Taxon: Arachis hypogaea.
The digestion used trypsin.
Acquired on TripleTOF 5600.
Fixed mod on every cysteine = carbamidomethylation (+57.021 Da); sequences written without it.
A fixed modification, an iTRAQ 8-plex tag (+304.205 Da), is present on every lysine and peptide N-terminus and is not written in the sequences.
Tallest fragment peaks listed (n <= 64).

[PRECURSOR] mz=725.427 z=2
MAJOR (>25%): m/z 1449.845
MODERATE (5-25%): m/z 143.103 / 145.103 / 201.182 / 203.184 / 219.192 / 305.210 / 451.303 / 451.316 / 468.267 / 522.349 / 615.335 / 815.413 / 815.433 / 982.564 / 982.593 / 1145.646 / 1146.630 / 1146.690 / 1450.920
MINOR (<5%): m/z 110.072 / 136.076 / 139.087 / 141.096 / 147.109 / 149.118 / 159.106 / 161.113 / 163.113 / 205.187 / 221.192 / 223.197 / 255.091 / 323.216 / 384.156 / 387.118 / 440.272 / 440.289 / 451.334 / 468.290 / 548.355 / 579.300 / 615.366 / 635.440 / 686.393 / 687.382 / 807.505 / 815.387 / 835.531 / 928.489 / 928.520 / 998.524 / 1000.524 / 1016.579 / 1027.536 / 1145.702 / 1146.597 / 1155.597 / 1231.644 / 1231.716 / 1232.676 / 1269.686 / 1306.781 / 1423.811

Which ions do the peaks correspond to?
451.316	y1 +K
522.349	y2 +A
635.440	y3 +I
835.531	y5 +AE
982.593	y6 +F
468.267	b1 +Y
615.335	b2 +F
686.393	b3 +A
815.433	b4 +E
928.520	b5 +I
440.289	a1
136.076	imm(Y)

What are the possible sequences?
YFAEIAK [0.98]